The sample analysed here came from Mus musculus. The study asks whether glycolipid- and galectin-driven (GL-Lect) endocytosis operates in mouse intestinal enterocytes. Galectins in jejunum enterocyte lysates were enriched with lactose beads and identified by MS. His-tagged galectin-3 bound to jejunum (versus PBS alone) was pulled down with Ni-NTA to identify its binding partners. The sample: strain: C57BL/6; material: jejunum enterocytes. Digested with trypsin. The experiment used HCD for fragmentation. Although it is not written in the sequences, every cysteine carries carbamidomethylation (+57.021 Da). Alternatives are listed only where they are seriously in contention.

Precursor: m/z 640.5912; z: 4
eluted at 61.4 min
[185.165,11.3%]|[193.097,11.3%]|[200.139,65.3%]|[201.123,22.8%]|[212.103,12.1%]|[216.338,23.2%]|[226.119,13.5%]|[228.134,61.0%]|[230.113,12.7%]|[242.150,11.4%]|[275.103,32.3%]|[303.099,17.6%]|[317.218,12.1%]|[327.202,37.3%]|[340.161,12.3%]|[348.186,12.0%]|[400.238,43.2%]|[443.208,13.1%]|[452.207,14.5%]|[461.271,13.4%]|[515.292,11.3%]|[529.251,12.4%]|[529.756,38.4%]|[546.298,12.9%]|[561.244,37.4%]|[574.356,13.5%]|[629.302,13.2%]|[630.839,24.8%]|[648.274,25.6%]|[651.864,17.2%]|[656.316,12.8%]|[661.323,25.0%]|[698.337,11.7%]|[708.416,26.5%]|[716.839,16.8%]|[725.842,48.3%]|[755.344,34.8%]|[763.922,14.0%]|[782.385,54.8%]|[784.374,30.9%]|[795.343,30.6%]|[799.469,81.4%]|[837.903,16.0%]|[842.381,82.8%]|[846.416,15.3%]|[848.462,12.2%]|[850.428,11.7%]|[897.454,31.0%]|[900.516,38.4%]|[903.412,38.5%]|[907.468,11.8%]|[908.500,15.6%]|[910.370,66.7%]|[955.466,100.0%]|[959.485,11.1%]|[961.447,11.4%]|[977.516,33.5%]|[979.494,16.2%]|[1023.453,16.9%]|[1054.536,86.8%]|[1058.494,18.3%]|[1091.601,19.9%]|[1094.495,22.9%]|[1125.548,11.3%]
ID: NM(ox)IREQDLQLEELKQQVSTLK
Confidence: about even
Observed mass: 2558.336 Da
Peak annotations: 903.412 -> b_7, 708.416 -> y_12++, 651.864 -> y_11++, 452.207 -> b_7++, 763.922 -> y_13-NH3++, 443.208 -> b_7-H2O++, 515.292 -> y_13+++